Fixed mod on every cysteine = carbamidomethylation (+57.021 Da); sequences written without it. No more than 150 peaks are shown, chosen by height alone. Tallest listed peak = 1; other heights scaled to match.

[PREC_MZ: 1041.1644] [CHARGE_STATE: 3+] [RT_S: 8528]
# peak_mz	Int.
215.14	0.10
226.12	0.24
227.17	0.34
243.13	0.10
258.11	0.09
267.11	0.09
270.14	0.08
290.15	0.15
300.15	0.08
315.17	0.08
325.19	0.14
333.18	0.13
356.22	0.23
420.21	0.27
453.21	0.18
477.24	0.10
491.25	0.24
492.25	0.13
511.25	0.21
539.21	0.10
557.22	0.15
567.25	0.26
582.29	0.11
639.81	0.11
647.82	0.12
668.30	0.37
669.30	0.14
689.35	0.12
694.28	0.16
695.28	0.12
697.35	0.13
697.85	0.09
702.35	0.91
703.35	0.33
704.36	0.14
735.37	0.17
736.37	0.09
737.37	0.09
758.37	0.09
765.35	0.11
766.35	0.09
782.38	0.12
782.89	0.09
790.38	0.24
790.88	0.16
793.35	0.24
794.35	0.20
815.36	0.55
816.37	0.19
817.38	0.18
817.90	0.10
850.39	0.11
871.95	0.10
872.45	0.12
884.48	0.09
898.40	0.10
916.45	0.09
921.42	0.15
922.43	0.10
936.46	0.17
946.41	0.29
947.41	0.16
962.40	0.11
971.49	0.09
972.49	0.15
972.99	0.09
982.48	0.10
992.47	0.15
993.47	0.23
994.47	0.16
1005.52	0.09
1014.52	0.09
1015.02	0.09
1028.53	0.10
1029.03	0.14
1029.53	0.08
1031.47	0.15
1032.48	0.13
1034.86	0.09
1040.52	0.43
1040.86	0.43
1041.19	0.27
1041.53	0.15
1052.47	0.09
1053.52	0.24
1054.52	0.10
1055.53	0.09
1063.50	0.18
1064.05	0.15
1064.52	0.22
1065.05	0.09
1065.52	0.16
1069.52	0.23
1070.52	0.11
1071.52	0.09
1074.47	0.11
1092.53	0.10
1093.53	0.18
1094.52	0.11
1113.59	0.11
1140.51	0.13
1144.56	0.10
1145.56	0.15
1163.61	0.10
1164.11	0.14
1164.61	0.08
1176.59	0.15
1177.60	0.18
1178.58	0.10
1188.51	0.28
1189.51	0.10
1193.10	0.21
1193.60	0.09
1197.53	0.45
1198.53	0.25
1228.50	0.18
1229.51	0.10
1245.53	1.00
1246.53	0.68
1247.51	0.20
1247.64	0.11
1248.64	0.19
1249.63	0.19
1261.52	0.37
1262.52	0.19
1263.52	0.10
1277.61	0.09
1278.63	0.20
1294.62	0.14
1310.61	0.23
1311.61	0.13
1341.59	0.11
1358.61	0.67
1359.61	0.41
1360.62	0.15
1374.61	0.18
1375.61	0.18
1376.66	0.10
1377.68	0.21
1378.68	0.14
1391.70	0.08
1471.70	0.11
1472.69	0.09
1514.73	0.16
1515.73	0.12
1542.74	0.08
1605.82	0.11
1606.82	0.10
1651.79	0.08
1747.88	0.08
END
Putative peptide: LLEMNLM(ox)HAPQVADAILGNQMFTNYDR
Match confidence: 60%
Alternatives: LLEM(ox)NLMHAPQVADAILGNQMFTNYDR (confidence 35%)
The fragments leave the site open.
Measured neutral mass: 3120.471 Da
Peak identities (first sequence): 227.17 = b_2; 258.11 = ADA internal; 290.15 = y_2; 300.15 = DAI internal; 325.19 = PQV internal; 356.22 = b_3; 453.21 = y_3; 511.25 = PQVAD internal; 567.25 = y_4; 582.29 = PQVADA internal; 647.82 = b_11 2+; 668.30 = y_5; 669.30 = y_5 isotope; 697.35 = b_12 2+; 697.85 = b_12 2+ isotope; 790.38 = b_14 2+; 790.88 = b_14 2+ isotope; 815.36 = y_6; 816.37 = y_6 isotope; 817.38 = y_6 2nd isotope; 946.41 = y_7; 947.41 = y_7 isotope; 1005.52 = b_9-CH4SO; 1069.52 = b_9; 1070.52 = b_9 isotope; 1071.52 = b_9 2nd isotope; 1074.47 = y_8; 1188.51 = y_9; 1189.51 = y_9 isotope; 1228.50 = y_10-NH3; 1229.51 = y_10-NH3 isotope; 1245.53 = y_10; 1246.53 = y_10 isotope; 1294.62 = b_11; 1341.59 = y_11-NH3; 1358.61 = y_11; 1359.61 = y_11 isotope; 1360.62 = y_11 2nd isotope; 1376.66 = b_12-NH3; 1471.70 = y_12; 1472.69 = y_12 isotope; 1542.74 = y_13

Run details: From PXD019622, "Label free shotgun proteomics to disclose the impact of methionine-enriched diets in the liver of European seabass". Biological source: Dicentrarchus labrax. The sample: material: liver; time: 85 days of feeding. enzyme=trypsin. Analysis was carried out on Q Exactive.